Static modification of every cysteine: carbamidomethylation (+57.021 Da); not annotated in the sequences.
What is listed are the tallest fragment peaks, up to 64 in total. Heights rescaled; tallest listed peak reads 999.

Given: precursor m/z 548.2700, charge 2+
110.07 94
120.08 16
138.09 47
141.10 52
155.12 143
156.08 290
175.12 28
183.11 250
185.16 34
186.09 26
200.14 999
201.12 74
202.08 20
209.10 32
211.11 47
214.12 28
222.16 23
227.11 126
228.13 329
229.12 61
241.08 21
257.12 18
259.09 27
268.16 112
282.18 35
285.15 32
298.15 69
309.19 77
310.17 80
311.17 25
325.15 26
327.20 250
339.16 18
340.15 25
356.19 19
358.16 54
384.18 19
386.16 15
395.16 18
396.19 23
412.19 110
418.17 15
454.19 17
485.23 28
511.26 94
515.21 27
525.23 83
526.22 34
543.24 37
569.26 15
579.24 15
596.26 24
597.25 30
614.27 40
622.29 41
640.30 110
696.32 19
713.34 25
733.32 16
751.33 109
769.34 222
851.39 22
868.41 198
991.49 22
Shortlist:
#1 NLVEEVNAAH | 0.99
Chemical formula: C46H74N14O17 | Monoisotopic mass: 1094.5356 Da | Mass error: -9.3 ppm | Backbone bonds with an ion: 8 of 9 | Protein: P2X purinoceptor 1 (P2RX1, P51575) | Stretches of unproven order: N1-L2
Annotated peaks:
  110.07 Imm-H
  156.08 y1
  186.09 int NA
  200.14 a2
  201.12 int VE-CO
  209.10 y2-H2O
  211.11 b2-NH3
  214.12 int VN
  227.11 y2
  228.13 b2
  229.12 int VE
  241.08 int EE-H2O
  257.12 int NAA
  259.09 int EE
  285.15 int VNA
  298.15 y3
  309.19 b3-H2O
  310.17 b3-NH3
  327.20 b3
  340.15 int VEE-H2O
  356.19 int VNAA
  358.16 int VEE
  395.16 y4-NH3
  412.19 y4
  511.26 y5
  622.29 y6-H2O
  640.30 y6
  751.33 y7-H2O
  769.34 y7
  851.39 y8-NH3
  868.41 y8

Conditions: Organism of origin: Homo sapiens. The data were collected using HCD fragmentation.